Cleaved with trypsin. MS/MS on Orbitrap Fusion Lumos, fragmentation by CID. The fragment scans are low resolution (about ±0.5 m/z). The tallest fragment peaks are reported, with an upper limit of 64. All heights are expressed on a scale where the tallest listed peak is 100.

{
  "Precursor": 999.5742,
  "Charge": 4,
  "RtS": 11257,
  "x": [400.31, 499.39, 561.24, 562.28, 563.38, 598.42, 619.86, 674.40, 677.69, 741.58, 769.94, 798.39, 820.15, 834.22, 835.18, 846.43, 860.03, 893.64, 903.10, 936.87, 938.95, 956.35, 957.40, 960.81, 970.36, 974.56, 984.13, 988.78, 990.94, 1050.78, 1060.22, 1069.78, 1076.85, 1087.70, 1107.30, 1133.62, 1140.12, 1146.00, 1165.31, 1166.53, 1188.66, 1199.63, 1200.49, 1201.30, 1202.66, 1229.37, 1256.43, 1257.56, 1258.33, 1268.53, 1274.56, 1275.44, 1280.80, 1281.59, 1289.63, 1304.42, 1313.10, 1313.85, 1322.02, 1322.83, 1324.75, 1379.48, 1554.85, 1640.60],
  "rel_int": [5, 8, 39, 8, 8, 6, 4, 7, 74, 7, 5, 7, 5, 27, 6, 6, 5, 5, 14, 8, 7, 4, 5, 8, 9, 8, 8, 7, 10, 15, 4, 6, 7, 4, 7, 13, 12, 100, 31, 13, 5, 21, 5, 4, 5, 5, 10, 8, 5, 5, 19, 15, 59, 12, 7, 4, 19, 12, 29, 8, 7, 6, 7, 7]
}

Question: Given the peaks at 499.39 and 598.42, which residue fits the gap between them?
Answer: The spacing comes out at 99.03. That corresponds to valine (V), residue mass 99.07.

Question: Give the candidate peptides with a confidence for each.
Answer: (+229.16)-GIVVGIK(+229.16)LDQGGAPLAGTNK(+229.16)ETTIQGLDGLSER (confidence 99%)

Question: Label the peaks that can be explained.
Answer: b28+++ at 1146.00 | b9++ at 677.69 | y5 at 561.24 | y20++ at 1165.31 | y24++ at 1322.02 | b13++ at 834.22 | y31+++ at 1199.63 | y24-H2O++ or y24-NH3++ at 1313.10 | b32+++ at 1274.56 | b25+++ at 1050.78 | b21+++ at 903.10 | y29+++ at 1133.62 | b23+++ at 970.36 | y9 or b16++ at 974.56 | y5 iso1 at 562.28 | b3 at 499.39 | b10++ at 741.58 | y12 at 1289.63 | y25++ at 1379.48 | y8 at 846.43 | b4 at 598.42 | b2 at 400.31 | y22++ at 1229.37 | y11 at 1188.66 | b11++ at 769.94 | y10 at 1087.70 | y18++ at 1060.22

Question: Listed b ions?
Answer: b2, b3, b4, b9, b10, b11, b13, b21, b23, b25, b28 and b32.